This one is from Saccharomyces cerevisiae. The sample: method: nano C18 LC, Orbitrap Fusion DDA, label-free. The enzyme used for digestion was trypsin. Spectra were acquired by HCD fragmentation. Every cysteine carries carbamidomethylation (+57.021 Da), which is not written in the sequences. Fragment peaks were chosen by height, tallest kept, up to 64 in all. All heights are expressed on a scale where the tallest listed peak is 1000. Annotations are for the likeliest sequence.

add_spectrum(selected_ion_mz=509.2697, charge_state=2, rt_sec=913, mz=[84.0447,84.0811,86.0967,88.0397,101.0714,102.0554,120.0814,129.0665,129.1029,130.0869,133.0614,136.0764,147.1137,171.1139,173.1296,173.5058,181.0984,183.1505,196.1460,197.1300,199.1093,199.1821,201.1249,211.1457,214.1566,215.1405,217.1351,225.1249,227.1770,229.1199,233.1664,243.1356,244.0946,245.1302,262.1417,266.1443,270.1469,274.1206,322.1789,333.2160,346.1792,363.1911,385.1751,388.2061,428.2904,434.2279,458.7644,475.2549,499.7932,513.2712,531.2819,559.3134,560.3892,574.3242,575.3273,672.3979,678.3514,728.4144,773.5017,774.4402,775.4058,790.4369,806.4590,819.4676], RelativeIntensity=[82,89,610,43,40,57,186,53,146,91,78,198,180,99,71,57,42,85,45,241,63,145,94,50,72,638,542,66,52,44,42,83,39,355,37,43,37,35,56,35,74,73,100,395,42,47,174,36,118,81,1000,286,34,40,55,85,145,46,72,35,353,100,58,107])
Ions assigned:
147.1137,y1
262.1417,y2
363.1911,y3
434.2279,y4
531.2819,y5
266.1443,y5(2+)
678.3514,y6
775.4058,y7
388.2061,y7(2+)
243.1356,b2
129.1029,y1-H2O
130.0869,y1-NH3
513.2712,y5-H2O
225.1249,b2-H2O
322.1789,b3-H2O
102.0554,a1
215.1405,a2
183.1505,internal LP-CO
211.1457,internal LP
217.1351,internal PF-CO
245.1302,internal PF
270.1469,internal PAT
385.1751,internal PATD
84.0447,Imm-E-H2O
84.0811,Imm-K-NH3
86.0967,Imm-L/I
88.0397,Imm-D
120.0814,Imm-F
Suggested sequence: ELPFPATDK
Reliability: confident, 99%
Mods: none; Monoisotopic mass: 1016.5179 Da; Cleavages seen: 7 of 8; Observed mass: 1016.525 Da; Stretches of unproven order: E1-L2